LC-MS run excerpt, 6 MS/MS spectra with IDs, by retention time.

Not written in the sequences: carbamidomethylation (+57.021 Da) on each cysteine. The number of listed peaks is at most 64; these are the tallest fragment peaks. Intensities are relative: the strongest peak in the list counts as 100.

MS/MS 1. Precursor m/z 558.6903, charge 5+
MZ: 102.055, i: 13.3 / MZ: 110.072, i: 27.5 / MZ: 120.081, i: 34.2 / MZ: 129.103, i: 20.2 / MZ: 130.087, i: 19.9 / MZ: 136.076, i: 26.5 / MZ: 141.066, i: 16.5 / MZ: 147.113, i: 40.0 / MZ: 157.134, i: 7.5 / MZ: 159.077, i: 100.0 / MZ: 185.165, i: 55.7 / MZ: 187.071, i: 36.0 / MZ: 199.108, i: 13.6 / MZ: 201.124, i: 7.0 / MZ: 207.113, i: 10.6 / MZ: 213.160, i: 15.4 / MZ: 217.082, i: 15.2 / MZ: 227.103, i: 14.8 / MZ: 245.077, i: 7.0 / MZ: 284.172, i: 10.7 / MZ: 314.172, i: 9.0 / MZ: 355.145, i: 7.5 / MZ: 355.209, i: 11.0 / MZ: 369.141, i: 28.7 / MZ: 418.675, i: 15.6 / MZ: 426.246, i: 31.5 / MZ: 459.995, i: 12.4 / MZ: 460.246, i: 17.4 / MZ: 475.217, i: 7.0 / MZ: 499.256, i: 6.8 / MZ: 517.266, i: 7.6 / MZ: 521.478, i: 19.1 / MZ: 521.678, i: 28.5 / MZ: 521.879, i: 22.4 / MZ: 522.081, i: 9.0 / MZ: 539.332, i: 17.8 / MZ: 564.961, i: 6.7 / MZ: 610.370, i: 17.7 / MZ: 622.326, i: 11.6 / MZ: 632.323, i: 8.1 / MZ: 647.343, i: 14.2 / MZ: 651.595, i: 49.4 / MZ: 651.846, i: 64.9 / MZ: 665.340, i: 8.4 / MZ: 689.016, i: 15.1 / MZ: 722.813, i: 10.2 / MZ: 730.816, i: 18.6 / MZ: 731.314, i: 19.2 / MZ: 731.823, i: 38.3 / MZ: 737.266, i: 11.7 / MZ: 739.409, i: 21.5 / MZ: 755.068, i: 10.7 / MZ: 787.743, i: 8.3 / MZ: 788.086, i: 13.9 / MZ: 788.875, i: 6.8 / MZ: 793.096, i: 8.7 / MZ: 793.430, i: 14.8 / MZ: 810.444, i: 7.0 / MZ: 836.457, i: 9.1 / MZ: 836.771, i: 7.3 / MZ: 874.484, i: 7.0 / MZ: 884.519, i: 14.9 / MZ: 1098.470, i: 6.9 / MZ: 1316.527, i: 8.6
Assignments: 147.11: y1 +K | 284.17: y2 +H | 355.21: y3 +A | 426.25: y4 +A | 539.33: y5 +L | 610.37: y6 +A | 739.41: y7 +E | 810.44: y8 +A | 884.52: y16²⁺ | 793.10: y21³⁺ | 521.48: y23⁵⁺ +PE | 187.07: b2 +DA | 129.10: y1-H2O | 130.09: y1-NH3 | 159.08: a2 | 314.17: int. EAL | 102.06: imm(E) | 110.07: imm(H) | 120.08: imm(F) | 521.68: y23⁵⁺ 13C | 521.88: y23⁵⁺ 13C2 | 522.08: y23⁵⁺ 13C3 | 793.43: y21³⁺ 13C
Suggested sequence: DAPEEEDHVLVLRKSNFAEALAAHK
Conf.: highly likely
Alternative assignments: none in contention

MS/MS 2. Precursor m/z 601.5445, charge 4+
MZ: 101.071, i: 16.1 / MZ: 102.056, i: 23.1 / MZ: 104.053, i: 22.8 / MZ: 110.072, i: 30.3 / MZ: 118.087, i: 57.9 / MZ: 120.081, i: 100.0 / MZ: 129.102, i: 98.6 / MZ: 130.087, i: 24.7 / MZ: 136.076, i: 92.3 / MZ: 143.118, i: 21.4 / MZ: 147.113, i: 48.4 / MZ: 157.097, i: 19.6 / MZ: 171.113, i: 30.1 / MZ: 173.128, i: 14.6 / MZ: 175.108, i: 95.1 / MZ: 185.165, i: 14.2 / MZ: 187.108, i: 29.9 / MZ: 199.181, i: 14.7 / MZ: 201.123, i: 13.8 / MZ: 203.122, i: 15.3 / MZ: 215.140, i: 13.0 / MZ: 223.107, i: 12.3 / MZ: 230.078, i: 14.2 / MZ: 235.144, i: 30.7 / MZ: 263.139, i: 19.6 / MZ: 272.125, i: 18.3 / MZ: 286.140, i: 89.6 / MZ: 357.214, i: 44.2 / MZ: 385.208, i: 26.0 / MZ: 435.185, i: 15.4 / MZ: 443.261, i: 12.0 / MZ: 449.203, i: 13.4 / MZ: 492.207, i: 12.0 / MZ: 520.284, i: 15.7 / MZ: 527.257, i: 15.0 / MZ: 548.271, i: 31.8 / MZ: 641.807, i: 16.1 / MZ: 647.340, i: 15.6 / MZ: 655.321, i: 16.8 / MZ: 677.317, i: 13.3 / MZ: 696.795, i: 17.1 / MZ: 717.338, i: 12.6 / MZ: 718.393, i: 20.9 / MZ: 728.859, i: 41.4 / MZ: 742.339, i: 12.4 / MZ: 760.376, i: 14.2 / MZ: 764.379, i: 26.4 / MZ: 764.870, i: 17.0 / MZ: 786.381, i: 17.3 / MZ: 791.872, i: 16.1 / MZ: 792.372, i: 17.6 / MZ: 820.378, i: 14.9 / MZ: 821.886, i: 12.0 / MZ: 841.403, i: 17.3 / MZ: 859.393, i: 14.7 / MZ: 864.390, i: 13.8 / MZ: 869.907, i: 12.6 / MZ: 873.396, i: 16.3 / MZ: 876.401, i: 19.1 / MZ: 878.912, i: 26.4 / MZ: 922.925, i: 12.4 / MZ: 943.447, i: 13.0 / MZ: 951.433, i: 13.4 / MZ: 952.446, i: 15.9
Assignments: 118.09: y1 +V | 175.11: y2 +G | 655.32: y13²⁺ | 728.86: y14²⁺ +F | 764.38: y15²⁺ +A | 821.89: y16²⁺ +D | 878.91: y17²⁺ +N | 171.11: b2 +LG | 286.14: b3 +D | 385.21: b4 +V | 548.27: b5 +Y | 647.34: b6 +V | 157.10: y2-H2O | 869.91: y17-H2O²⁺ | 143.12: a2 | 357.21: a4 | 230.08: int. ND | 235.14: int. VY-CO | 263.14: int. VY | 272.13: int. GDV | 435.19: int. GDVY | 492.21: int. YVND | 104.05: imm(M) | 110.07: imm(H) | 120.08: imm(F) | 136.08: imm(Y)
Suggested sequence: LGDVYVNDAFGTAHRAHSSMVGV
Conf.: almost certain
Alternative assignments: none in contention

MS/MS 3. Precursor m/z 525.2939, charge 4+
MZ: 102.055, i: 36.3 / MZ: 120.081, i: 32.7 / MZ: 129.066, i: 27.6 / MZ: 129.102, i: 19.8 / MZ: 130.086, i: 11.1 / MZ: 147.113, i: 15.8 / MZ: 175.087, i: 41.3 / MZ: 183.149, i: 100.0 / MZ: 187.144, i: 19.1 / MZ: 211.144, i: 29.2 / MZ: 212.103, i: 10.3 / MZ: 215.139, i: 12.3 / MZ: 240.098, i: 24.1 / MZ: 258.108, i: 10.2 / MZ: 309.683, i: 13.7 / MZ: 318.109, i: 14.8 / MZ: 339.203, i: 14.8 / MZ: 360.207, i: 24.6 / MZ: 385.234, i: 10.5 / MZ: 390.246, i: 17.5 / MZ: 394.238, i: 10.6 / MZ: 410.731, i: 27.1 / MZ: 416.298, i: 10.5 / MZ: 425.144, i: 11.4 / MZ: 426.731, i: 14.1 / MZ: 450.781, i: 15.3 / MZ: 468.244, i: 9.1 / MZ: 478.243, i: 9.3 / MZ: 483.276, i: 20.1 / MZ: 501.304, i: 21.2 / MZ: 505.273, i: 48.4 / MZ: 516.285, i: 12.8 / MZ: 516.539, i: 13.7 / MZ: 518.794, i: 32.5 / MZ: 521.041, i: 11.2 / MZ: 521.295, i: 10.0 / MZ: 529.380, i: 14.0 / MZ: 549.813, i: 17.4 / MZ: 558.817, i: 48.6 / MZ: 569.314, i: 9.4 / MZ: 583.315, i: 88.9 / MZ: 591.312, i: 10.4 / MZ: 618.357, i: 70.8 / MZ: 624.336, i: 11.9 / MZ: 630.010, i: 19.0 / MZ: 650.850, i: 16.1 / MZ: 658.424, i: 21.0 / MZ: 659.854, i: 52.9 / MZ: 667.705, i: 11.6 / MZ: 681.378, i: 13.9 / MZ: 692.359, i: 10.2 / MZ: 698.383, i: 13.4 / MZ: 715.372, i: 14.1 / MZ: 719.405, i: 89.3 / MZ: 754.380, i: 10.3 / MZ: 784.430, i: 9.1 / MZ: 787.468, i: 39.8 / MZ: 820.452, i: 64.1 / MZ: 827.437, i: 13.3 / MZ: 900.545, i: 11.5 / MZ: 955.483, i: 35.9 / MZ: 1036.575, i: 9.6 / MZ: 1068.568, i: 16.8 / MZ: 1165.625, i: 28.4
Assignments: 147.11: y1 +K | 390.25: y3 +RS | 505.27: y4 +D | 618.36: y5 +L | 309.68: y5²⁺ | 719.41: y6 +T | 360.21: y6²⁺ | 820.45: y7 +T | 410.73: y7²⁺ | 630.01: y16³⁺ | 667.71: y17³⁺ +I | 211.14: b2 +PI | 339.20: b3 +Q | 468.24: b4 +E | 426.73: b7²⁺ +IRD | 483.28: b8²⁺ +L | 1036.58: b9 +A | 518.79: b9²⁺ | 1165.63: b10 +E | 583.32: b10²⁺ | 129.10: y1-H2O | 130.09: y1-NH3 | 183.15: a2 | 521.04: precursor-NH3⁴⁺ | 187.14: int. IT-CO | 215.14: int. IT | 240.10: int. QE-H2O | 258.11: int. QE | 102.06: imm(E) | 521.30: precursor-NH3⁴⁺ 13C
Suggested sequence: PIQEIRDLAEITTLDRSK
Conf.: almost certain
Alternative assignments: none in contention

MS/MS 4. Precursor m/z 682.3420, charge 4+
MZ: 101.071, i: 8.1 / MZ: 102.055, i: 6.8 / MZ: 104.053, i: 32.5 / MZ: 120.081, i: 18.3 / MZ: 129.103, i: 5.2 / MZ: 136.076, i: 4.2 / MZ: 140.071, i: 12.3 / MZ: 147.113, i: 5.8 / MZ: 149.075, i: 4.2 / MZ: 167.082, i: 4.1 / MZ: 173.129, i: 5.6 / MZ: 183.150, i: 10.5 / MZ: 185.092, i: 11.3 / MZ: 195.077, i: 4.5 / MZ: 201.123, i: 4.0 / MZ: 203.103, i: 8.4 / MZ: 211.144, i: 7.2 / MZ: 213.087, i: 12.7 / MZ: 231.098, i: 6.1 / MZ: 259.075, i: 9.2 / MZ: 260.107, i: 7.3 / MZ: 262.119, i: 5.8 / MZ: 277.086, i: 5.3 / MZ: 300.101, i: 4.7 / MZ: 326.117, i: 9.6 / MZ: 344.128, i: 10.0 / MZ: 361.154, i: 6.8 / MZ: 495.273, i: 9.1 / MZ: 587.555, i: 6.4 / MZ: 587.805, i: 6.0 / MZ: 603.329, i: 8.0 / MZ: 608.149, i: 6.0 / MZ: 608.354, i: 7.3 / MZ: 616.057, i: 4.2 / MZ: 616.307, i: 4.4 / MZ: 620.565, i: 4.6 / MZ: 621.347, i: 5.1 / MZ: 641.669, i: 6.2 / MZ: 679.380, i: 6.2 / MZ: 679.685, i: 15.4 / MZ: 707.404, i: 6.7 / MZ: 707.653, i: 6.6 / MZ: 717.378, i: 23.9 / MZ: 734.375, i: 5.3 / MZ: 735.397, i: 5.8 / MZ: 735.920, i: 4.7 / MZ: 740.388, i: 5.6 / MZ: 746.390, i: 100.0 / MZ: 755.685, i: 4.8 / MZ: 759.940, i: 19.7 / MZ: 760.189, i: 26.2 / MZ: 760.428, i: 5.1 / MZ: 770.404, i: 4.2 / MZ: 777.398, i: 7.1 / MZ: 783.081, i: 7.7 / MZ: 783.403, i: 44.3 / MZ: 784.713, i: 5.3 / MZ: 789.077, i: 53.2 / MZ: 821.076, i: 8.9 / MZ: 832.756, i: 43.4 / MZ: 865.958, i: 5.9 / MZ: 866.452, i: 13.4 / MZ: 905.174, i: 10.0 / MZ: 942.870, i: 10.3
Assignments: 734.38: y6 | 495.27: y8²⁺ +RV | 603.33: y15³⁺ | 641.67: y16³⁺ +D | 679.69: y17³⁺ +N | 717.38: y18³⁺ +L | 746.39: y19³⁺ +S | 789.08: y20³⁺ +Q | 832.76: y21³⁺ +M | 231.10: b2 +ET | 213.09: b2-H2O | 344.13: b3-H2O | 102.06: a1 | 203.10: a2 | 173.13: int. SL-CO | 201.12: int. SL | 260.11: int. MQ | 361.15: int. TMQ | 101.07: imm(Q) | 104.05: imm(M) | 136.08: imm(Y)
Suggested sequence: ETMQSLNDRLASYLDRVRSLETE
Conf.: highly likely
Alternative assignments: none in contention

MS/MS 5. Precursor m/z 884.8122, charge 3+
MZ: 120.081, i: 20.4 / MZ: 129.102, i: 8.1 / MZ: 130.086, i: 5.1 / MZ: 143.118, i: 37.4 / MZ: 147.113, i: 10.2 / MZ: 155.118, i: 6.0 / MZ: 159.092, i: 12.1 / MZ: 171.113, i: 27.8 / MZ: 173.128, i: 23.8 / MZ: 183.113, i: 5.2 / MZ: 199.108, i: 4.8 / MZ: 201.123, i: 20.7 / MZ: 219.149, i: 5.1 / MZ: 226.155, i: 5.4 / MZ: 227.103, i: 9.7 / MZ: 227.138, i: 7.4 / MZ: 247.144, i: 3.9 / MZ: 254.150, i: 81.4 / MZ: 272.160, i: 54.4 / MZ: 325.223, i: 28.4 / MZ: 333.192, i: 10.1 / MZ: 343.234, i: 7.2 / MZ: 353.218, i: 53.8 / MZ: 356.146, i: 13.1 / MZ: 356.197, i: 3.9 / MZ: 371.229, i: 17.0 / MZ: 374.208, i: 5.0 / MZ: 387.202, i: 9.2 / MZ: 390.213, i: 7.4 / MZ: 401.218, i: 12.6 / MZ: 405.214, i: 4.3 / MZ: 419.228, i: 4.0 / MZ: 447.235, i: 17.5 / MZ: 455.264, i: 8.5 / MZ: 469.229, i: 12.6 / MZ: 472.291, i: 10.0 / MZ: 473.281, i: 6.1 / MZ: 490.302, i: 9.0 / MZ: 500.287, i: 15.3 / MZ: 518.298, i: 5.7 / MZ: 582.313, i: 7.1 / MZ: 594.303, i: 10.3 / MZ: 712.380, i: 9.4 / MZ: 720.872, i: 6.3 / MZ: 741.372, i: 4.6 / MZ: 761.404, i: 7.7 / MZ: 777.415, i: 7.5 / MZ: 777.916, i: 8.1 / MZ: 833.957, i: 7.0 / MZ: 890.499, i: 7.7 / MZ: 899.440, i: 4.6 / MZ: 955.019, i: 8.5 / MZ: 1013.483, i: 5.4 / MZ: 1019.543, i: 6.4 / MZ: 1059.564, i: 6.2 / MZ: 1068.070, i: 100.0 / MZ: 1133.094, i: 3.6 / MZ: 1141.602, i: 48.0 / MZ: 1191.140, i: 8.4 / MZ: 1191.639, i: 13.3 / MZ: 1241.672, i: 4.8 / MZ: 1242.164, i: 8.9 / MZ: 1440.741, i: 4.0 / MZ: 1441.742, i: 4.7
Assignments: 147.11: y1 +K | 333.19: y2 +W | 390.21: y3 +G | 447.24: y4 +G | 594.30: y5 +F | 741.37: y6 +F | 899.44: y8 +GT | 1013.48: y9 +N | 1440.74: y13 | 720.87: y13²⁺ | 777.42: y14²⁺ +I | 833.96: y15²⁺ +I | 890.50: y16²⁺ +L | 955.02: y17²⁺ +E | 1019.54: y18²⁺ +E | 1068.07: y19²⁺ +P | 1141.60: y20²⁺ +F | 761.40: y20³⁺ | 371.23: b3 +(carb)-LTI | 518.30: b4 +F | 130.09: y1-NH3 | 1059.56: y19-NH3²⁺ | 1133.09: y20-NH3²⁺ | 353.22: b3-H2O | 500.29: b4-H2O | 129.10: a1 | 343.23: a3 | 490.30: a4 | 143.12: int. IG-CO | 171.11: int. IG | 199.11: int. PE-CO | 227.10: int. PE | 356.15: int. PEE | 469.23: int. PEEL | 582.31: int. PEELI | 120.08: imm(F) | 159.09: imm(W) | 777.92: y14²⁺ 13C | 1441.74: y13 13C
Suggested sequence: (carb)-LTIFPEELIIGRTINGTFFGGWK
Conf.: almost certain
Alternative assignments: none in contention

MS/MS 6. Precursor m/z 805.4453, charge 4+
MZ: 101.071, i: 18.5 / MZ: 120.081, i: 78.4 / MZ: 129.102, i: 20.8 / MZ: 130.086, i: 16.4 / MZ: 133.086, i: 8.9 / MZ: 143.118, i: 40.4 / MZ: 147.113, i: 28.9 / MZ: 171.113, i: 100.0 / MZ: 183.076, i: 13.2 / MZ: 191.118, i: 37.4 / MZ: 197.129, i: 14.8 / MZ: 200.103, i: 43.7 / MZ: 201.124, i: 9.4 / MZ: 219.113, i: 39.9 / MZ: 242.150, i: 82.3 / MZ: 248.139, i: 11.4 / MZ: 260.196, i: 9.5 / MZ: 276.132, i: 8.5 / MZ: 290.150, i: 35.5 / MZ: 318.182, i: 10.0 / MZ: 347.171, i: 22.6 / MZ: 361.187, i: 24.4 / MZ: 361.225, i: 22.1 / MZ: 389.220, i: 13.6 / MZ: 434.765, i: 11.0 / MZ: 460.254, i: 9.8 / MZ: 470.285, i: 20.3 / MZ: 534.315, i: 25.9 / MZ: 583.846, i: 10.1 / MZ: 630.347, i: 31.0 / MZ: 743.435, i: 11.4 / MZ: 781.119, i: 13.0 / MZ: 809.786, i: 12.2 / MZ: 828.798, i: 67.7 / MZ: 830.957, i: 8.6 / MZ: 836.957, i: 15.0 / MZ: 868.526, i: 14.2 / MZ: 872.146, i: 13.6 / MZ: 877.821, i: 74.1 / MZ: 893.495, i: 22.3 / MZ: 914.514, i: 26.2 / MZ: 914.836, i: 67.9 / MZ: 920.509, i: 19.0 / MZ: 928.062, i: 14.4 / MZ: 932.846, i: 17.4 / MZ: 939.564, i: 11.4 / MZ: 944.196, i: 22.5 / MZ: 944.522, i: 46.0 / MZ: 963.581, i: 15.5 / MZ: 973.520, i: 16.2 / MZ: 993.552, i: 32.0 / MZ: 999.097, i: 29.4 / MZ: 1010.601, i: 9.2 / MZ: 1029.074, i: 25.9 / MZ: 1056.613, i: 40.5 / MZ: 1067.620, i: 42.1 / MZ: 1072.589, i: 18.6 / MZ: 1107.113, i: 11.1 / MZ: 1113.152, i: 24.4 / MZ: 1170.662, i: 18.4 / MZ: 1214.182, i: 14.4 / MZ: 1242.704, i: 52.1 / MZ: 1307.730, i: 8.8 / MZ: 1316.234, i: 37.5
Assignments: 147.11: y1 +K | 260.20: y2 +L | 928.06: y16²⁺ | 963.58: y17²⁺ +A | 999.10: y18²⁺ +A | 1056.61: y19²⁺ +D | 1113.15: y20²⁺ +L | 1170.66: y21²⁺ +D | 1214.18: y22²⁺ +S | 809.79: y22³⁺ | 1242.70: y23²⁺ +G | 828.80: y23³⁺ | 1316.23: y24²⁺ +F | 877.82: y24³⁺ | 920.51: y25³⁺ +Q | 944.20: y26³⁺ +A | 171.11: b2 +VA | 242.15: b3 +A | 389.22: b4 +F | 460.25: b5 +A | 129.10: y1-H2O | 130.09: y1-NH3 | 868.53: y15-H2O²⁺ | 143.12: a2 | 361.23: a4 | 191.12: int. AF-CO | 200.10: int. AQ | 201.12: int. LS | 219.11: int. AF | 248.14: int. QF-CO | 276.13: int. QF | 290.15: int. AAF | 347.17: int. FAQ | 361.19: int. AAFA | 101.07: imm(Q) | 120.08: imm(F) | 944.52: y26³⁺ 13C
Suggested sequence: VAAFAQFGSDLDAATQQLLSRGVRLTELLK
Conf.: almost certain
Alternative assignments: none in contention

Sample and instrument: Sample source (organism): Homo sapiens. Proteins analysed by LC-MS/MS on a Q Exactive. Experimental condition: method: Q Exactive, LC-MS/MS. Fragmentation = HCD.